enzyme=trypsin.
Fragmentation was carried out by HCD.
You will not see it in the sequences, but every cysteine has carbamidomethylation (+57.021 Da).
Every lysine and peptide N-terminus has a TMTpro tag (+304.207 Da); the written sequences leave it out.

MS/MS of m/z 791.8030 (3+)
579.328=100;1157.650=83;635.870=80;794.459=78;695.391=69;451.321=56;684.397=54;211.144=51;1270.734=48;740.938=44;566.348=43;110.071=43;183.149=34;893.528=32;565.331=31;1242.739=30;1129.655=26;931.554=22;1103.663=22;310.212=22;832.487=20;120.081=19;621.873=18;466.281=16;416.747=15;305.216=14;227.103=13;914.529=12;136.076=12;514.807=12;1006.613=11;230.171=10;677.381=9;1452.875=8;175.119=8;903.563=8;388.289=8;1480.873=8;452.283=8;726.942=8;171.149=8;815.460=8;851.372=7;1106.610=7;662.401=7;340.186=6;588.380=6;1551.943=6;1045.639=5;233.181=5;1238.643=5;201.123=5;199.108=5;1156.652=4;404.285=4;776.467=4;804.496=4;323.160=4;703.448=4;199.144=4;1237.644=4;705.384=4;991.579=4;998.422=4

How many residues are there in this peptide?
15 residues in total.

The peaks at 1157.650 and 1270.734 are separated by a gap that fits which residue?
Difference 113.084, in line with leucine or isoleucine (L/I) (residue mass 113.084).

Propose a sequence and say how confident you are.
  RIEEVPELPLVVEDK: 0.99

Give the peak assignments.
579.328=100 b7^2+;1157.650=83 b7;635.870=80 b8^2+;794.459=78 y4;695.391=69 y3;451.321=56 y1;684.397=54 b9^2+;211.144=51 internal LP;1270.734=48 b8;740.938=44 b10^2+;566.348=43 y2;110.071=43 none;183.149=34 internal LP-CO;893.528=32 y5;565.331=31 none;1242.739=30 a8;1129.655=26 a7;931.554=22 b5;1103.663=22 y7;310.212=22 internal PLV;832.487=20 b4;120.081=19 none;621.873=18 none;466.281=16 b5^2+;416.747=15 b4^2+;305.216=14 intact tag;227.103=13 internal PE;914.529=12 b5-NH3;136.076=12 none;514.807=12 b6^2+;1006.613=11 y6;230.171=10 none;677.381=9 y3-H2O;1452.875=8 a10;175.119=8 none;903.563=8 a5;388.289=8 none;1480.873=8 b10;452.283=8 none;726.942=8 none;171.149=8 internal VV-CO;815.460=8 b4-NH3;851.372=7 none;1106.610=7 none;662.401=7 none;340.186=6 internal PEL;588.380=6 none;1551.943=6 none;1045.639=5 none;233.181=5 none;1238.643=5 none;201.123=5 none;199.108=5 internal PE-CO;1156.652=4 none;404.285=4 none;776.467=4 none;804.496=4 a4;323.160=4 none;703.448=4 b3;199.144=4 internal VV;1237.644=4 none;705.384=4 none;991.579=4 none;998.422=4 none

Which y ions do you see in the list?
y1, y2, y3, y4, y5, y6 and y7.